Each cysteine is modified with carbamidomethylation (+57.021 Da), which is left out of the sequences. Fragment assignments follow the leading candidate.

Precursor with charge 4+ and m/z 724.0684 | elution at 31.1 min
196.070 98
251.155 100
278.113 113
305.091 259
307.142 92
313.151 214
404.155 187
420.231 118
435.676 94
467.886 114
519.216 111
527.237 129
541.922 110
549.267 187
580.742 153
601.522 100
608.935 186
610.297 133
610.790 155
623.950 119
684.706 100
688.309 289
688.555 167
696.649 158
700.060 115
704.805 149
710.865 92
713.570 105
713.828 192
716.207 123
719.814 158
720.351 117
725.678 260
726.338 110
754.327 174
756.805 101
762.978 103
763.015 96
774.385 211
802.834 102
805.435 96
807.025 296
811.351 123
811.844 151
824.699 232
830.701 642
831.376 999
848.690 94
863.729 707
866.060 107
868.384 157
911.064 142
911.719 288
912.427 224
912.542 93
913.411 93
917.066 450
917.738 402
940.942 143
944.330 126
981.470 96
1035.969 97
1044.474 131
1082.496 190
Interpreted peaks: y23 3+ 863.729 | y22 3+ 830.701 | y24 3+ 917.066 | y21 3+ 807.025 | y19 3+ 725.678 | b2 305.091 | y13 2+ 774.385 | b3 404.155 | y4 549.267 | y18 3+ 696.649 | precursor-NH3 4+ 719.814 | y7 868.384 | y10 2+ 610.297 | y18 2+ 1044.474 | y3 420.231 | y18-NH3 2+ 1035.969 | y8 981.470 | y2 307.142
Suggested sequence: [Carbamyl]-TCVADESHAGCDKSLHTLFGDELCK (probable, 85%); or other (outside chance, 15%)
Theoretical neutral mass: 2892.2477 Da; Precursor error: -1.1 ppm; Bond coverage: 13 of 24; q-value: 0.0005

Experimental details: The sample material stems from Ovis aries. The proteins had been digested by trypsin. Measurements were performed with timsTOF Pro as the instrument.